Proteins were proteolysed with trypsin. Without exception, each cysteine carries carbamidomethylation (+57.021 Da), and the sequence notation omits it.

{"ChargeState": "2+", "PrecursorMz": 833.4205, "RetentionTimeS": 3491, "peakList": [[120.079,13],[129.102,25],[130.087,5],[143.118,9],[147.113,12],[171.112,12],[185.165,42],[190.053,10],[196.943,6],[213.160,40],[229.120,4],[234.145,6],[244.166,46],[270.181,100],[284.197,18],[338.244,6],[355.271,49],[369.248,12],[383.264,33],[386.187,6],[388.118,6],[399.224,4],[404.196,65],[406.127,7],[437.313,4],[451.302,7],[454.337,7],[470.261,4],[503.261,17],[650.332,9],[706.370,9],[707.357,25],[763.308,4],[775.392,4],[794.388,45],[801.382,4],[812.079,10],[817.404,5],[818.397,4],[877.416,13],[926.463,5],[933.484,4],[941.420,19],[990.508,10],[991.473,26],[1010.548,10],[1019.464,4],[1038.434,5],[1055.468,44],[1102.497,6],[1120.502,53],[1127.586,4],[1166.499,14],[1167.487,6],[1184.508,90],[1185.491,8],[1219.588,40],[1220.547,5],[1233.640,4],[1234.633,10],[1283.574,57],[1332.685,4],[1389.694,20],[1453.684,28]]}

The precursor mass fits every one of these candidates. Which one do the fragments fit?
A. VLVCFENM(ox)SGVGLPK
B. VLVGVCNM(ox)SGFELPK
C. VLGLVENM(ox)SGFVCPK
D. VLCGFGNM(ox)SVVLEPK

C, namely VLGLVENM(ox)SGFVCPK.

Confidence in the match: very high
Fragment annotation: 120.08 imm(F), 129.10 y1-18, 130.09 y1-17, 143.12 int(LG-28), 147.11 y1, 171.11 int(LG), 185.17 a2, 213.16 b2, 229.12 int(VE), 244.17 y2, 270.18 b3, 284.20 int(LGL), 355.27 a4, 383.26 b4, 386.19 y3-18, 399.22 int(GLVE), 404.20 y3, 503.26 y4, 650.33 y5, 707.36 y6, 794.39 y7, 941.42 y8, 1038.43 y9-17, 1055.47 y9, 1120.50 y10-64, 1166.50 y10-18, 1167.49 y10-17, 1184.51 y10, 1283.57 y11, 1453.68 y13